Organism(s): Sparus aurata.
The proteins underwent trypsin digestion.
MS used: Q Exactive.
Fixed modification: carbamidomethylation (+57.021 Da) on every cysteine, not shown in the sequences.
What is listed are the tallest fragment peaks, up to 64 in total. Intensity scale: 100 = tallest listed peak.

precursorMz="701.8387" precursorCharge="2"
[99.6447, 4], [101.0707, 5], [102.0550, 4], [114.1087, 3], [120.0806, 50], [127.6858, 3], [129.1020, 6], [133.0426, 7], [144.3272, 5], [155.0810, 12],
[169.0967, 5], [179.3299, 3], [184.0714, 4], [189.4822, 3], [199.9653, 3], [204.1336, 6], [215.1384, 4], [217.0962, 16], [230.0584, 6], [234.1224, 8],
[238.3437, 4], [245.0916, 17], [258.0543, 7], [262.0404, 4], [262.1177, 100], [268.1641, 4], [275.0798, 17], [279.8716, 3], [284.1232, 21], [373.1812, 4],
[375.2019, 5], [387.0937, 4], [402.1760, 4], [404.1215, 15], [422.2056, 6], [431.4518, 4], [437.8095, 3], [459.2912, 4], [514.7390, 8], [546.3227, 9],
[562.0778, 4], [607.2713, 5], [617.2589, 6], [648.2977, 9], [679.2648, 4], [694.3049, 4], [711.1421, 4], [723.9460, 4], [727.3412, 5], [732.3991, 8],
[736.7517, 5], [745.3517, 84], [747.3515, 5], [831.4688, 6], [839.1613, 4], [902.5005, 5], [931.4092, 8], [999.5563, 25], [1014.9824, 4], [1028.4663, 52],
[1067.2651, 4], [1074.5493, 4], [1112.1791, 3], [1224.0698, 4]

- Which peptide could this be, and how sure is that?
  * FNLPGEPPESMGK	very high, 99%

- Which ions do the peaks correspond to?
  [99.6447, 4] unassigned, [101.0707, 5] unassigned, [102.0550, 4] immonium E, [114.1087, 3] unassigned, [120.0806, 50] immonium F, [127.6858, 3] unassigned, [129.1020, 6] y1-H2O, [133.0426, 7] unassigned, [144.3272, 5] unassigned, [155.0810, 12] internal PG,
[169.0967, 5] unassigned, [179.3299, 3] unassigned, [184.0714, 4] unassigned, [189.4822, 3] unassigned, [199.9653, 3] unassigned, [204.1336, 6] y2, [215.1384, 4] unassigned, [217.0962, 16] unassigned, [230.0584, 6] unassigned, [234.1224, 8] a2,
[238.3437, 4] unassigned, [245.0916, 17] b2-NH3, [258.0543, 7] unassigned, [262.0404, 4] unassigned, [262.1177, 100] b2, [268.1641, 4] internal LPG, [275.0798, 17] unassigned, [279.8716, 3] unassigned, [284.1232, 21] internal PGE, [373.1812, 4] y7++,
[375.2019, 5] b3, [387.0937, 4] unassigned, [402.1760, 4] unassigned, [404.1215, 15] unassigned, [422.2056, 6] y4, [431.4518, 4] unassigned, [437.8095, 3] unassigned, [459.2912, 4] unassigned, [514.7390, 8] y10++, [546.3227, 9] unassigned,
[562.0778, 4] unassigned, [607.2713, 5] internal PGEPPE, [617.2589, 6] unassigned, [648.2977, 9] y6, [679.2648, 4] unassigned, [694.3049, 4] unassigned, [711.1421, 4] unassigned, [723.9460, 4] unassigned, [727.3412, 5] y7-H2O, [732.3991, 8] unassigned,
[736.7517, 5] unassigned, [745.3517, 84] y7, [747.3515, 5] unassigned, [831.4688, 6] unassigned, [839.1613, 4] unassigned, [902.5005, 5] unassigned, [931.4092, 8] y9, [999.5563, 25] unassigned, [1014.9824, 4] unassigned, [1028.4663, 52] y10,
[1067.2651, 4] unassigned, [1074.5493, 4] unassigned, [1112.1791, 3] unassigned, [1224.0698, 4] unassigned